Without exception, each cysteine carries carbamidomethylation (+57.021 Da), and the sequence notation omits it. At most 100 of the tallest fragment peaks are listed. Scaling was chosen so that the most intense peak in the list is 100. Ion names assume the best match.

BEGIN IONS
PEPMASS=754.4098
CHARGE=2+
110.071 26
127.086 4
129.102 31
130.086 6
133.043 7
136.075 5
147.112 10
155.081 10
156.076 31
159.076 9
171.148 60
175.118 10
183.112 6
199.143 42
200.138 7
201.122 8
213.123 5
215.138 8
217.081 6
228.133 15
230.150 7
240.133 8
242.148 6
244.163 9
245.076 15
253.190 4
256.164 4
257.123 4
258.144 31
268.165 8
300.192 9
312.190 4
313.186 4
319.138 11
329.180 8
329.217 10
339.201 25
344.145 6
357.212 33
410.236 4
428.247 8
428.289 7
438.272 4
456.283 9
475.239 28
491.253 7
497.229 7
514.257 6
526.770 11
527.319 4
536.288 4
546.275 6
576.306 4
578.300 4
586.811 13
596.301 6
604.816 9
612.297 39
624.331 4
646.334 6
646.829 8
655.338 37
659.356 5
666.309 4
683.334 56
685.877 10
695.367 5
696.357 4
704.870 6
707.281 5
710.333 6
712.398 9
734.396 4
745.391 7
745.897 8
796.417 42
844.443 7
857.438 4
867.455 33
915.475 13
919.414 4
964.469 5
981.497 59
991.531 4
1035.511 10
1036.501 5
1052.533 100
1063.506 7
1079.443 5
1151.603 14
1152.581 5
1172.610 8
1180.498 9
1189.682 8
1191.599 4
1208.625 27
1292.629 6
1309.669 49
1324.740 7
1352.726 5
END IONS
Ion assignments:
110.07 immonium H
136.08 immonium Y
156.08 y1
159.08 TG internal
171.15 a2
183.11 VT-H2O internal
199.14 b2
201.12 VT internal
228.13 GVA internal
240.13 VTG-H2O internal
256.16 ALA internal
257.12 ANA internal
258.14 VTG internal
300.19 b3
319.14 y2
329.18 TGVA internal
329.22 a4
339.20 b4-H2O
357.21 b4
438.27 b5-H2O
456.28 b5
475.24 y3
491.25 y8^2
526.77 y9^2
527.32 b6
576.31 y10^2
596.30 y11-NH3^2
604.82 y11^2
612.30 y4
624.33 b7-NH3
646.33 y12-H2O^2
646.83 y12-NH3^2
655.34 y12^2
666.31 y5-NH3
683.33 y5
695.37 b8-NH3
696.36 y13-NH3^2
704.87 y13^2
712.40 b8
745.90 prec-NH3^2
796.42 y6
867.46 y7
964.47 y8-NH3
981.50 y8
1035.51 y9-NH3
1052.53 y9
1151.60 y10
1189.68 b12
1191.60 y11-NH3
1208.63 y11
1309.67 y12
1324.74 a13
1352.73 b13
Possible identities: {"VVTGVANALAHRYH": "99%"}
Modifications: none
Monoisotopic mass: 1506.8055 Da
Explained intensity: 74%
Cleavages seen: 13 of 13
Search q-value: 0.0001
Protein match: Hemoglobin fetal subunit beta (P02081)
Protein positions: 132-145
Species: Bos taurus
Observed mass: 1506.805 Da
Order not fixed by the main ion series: none

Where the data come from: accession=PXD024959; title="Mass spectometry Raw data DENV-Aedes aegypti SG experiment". Organisms in this study: Aedes aegypti and Dengue virus. The proteins had been digested by trypsin.